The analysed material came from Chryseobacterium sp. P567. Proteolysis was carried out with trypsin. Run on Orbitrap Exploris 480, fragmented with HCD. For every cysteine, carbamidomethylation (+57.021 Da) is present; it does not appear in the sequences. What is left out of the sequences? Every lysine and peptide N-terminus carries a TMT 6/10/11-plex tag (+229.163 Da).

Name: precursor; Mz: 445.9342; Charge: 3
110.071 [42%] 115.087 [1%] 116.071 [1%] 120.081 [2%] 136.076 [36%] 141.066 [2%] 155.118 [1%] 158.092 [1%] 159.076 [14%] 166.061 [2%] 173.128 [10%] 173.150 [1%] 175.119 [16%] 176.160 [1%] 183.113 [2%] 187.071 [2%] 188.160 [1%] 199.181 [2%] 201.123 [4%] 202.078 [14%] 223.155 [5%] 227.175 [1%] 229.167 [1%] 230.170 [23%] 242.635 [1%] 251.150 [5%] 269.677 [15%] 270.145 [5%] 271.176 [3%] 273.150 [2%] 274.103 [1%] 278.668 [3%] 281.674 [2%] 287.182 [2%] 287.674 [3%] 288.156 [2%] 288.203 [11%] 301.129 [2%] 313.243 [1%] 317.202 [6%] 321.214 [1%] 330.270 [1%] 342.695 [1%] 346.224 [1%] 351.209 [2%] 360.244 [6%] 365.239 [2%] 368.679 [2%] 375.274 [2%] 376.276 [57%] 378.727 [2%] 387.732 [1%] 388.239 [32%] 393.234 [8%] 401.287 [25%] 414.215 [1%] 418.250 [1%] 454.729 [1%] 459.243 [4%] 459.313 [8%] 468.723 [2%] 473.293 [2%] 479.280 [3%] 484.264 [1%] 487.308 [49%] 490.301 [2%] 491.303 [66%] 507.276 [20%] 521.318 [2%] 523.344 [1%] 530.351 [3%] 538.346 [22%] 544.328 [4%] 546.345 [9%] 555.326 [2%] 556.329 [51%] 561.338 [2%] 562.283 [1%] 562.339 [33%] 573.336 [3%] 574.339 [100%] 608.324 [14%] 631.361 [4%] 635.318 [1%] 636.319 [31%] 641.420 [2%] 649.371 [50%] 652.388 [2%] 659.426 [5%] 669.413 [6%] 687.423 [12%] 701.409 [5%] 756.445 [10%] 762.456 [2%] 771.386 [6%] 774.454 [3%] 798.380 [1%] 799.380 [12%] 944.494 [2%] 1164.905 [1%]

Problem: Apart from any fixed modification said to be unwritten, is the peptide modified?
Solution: Modifications to report: none.

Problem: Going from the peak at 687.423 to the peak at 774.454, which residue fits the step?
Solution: It works out to 87.031, which fits serine (S) (residue mass 87.032).

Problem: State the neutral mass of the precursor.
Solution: Taking the proton mass 1.00728 off the m/z and then multiplying by 3 gives 1334.781 Da.

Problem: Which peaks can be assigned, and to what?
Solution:
ion	m/z
y1	376.276
y2	491.303
y3	562.339
y3++	281.674
y4	649.371
y5	762.456
b1	317.202
b2	388.239
b3	487.308
b4	574.339
b5	687.423
b6	774.454
y2-H2O	473.293
y3-H2O	544.328
y4-H2O	631.361
b4-H2O	556.329
b5-H2O	669.413
b6-H2O	756.445
a2	360.244
a3	459.313
a4	546.345
a5	659.426
internal SA-H2O	141.066
internal SA	159.076
internal SI-CO	173.128
internal SI-H2O	183.113
internal AD	187.071
internal SI	201.123
internal SIS-H2O	270.145
internal SAD	274.103
internal SIS	288.156
tag ion	230.170

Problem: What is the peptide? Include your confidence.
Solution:
- SAVSISADK (confidence 99%)